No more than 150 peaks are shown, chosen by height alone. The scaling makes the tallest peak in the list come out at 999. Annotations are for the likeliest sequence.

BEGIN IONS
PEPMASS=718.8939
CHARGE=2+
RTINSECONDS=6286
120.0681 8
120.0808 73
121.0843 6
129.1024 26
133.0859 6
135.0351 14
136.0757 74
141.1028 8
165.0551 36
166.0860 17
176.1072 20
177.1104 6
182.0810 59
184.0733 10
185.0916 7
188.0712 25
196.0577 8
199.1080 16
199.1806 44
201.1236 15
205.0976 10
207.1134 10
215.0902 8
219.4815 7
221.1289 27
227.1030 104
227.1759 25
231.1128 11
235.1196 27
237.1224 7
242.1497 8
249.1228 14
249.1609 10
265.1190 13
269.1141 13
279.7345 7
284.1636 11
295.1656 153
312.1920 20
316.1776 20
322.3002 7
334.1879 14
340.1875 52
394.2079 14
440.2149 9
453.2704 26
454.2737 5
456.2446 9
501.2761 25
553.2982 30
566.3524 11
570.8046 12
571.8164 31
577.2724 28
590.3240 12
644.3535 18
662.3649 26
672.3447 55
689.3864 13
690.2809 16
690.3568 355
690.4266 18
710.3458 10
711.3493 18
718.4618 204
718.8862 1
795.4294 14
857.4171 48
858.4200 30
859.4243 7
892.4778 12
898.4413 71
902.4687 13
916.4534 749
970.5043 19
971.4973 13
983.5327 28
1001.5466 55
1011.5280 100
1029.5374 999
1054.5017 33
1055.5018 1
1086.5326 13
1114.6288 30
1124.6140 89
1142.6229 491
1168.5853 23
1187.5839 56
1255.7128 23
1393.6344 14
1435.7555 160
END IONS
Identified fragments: 182.0810 y1, 295.1656 y2, 235.1196 b2, 334.1879 b3, 577.2724 b5, 690.3568 b6, 394.2079 b7++, 916.4534 b8, 1029.5374 b9, 1142.6229 b10, 571.8164 b10++, 1255.7128 b11, 316.1776 b3-H2O, 672.3447 b6-H2O, 898.4413 b8-H2O, 1011.5280 b9-H2O, 1124.6140 b10-H2O, 662.3649 a6, 1001.5466 a9, 1114.6288 a10, 199.1080 int PE-CO, 199.1806 int II-CO, 227.1030 int PE, 227.1759 int II, 340.1875 int IPE, 440.2149 int PVEN, 453.2704 int IPEI, 456.2446 int VENI, 553.2982 int PVENI, 566.3524 int PEIIL, 136.0757 imm Y, 454.2737 int IPEI iso1
Match: HPVENIPEIILY
Conf.: 0.99
Could also be: none in contention
Mods: none | Elemental formula: C68H105N15O19 | Mass error: +1.5 ppm | Explained intensity: 75% | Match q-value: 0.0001 | Organism: Homo sapiens | Observed mass: 1435.773 Da | Order taken from the database: H1-P2, E4-N5

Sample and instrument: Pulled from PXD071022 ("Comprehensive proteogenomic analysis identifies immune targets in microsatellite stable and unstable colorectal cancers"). Derived from Homo sapiens. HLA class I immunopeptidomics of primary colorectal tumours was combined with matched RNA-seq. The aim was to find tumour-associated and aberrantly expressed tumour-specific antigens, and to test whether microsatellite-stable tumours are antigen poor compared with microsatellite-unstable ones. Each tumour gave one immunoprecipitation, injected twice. Enzyme field: none; sample not digested. Analysis was carried out on Orbitrap Ascend.